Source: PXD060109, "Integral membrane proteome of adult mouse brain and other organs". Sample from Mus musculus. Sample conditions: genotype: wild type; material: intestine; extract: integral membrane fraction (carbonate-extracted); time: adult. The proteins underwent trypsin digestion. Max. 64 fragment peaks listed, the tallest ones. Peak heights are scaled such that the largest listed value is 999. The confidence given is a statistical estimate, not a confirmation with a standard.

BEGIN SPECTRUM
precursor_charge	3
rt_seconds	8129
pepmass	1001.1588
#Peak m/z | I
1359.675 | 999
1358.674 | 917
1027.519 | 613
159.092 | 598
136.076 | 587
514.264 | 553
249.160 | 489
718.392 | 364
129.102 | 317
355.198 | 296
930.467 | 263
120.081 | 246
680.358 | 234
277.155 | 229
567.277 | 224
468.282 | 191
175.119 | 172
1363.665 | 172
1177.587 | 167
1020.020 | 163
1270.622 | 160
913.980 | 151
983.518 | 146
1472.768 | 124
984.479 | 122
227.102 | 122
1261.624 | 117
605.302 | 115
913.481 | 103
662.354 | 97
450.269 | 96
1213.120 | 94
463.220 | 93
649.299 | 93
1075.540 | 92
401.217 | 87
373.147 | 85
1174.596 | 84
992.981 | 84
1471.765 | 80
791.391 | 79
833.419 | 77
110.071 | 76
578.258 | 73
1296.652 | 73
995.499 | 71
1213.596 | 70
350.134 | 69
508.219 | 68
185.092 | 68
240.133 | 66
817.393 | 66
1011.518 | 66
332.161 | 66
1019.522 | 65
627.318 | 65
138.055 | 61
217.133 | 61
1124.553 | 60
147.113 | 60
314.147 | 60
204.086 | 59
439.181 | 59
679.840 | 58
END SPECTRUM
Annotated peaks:
- y1, 175.119
- y3, 401.217
- y5, 605.302
- y6, 718.392
- y7, 833.419
- y8, 930.467
- y9, 1027.519
- y9^2+, 514.264
- y10, 1174.596
- y11, 1261.624
- y12, 1358.674
- y12^2+, 679.840
- y13, 1471.765
- y16^2+, 913.481
- y18^2+, 1019.522
- b2, 277.155
- b4, 578.258
- b5, 649.299
- y19-NH3^2+, 1075.540
- y20-H2O^2+, 1124.553
- b7-H2O, 817.393
- a2, 249.160
- prec-NH3^3+, 995.499
- internal PS, 185.092
- internal EP, 227.102
- internal PSF-H2O, 314.147
- internal PSF, 332.161
- internal PEK, 355.198
- internal EPDP, 439.181
- internal PEKI, 468.282
- internal PDPEK, 567.277
- internal PPDLGF, 627.318
- internal PDPEKI, 680.358
- imm. F, 120.081
- imm. Y, 136.076
- imm. W, 159.092
- y16^2+ iso1, 913.980
- y12 iso1, 1359.675
- y13 iso1, 1472.768
Interpretation: YLWDASVEPDPEKIPSFPPDLGFPER
How sure: confident
Also possible: none close
PTMs: none; Calculated monoisotopic mass: 3000.4545 Da; Error: +0.0 ppm; Share of listed intensity explained: 77%; Bonds covered: 16 of 25; From protein: NADH dehydrogenase [ubiquinone] 1 beta subcomplex subunit 7 (Ndufb7, Q9CR61); Location: 9-34; Taxon: Mus musculus; Residues whose order the peaks leave open: Y1-L2, W3-D4, S6-E8, P9-D10, P11-K13, G22-F23, P24-E25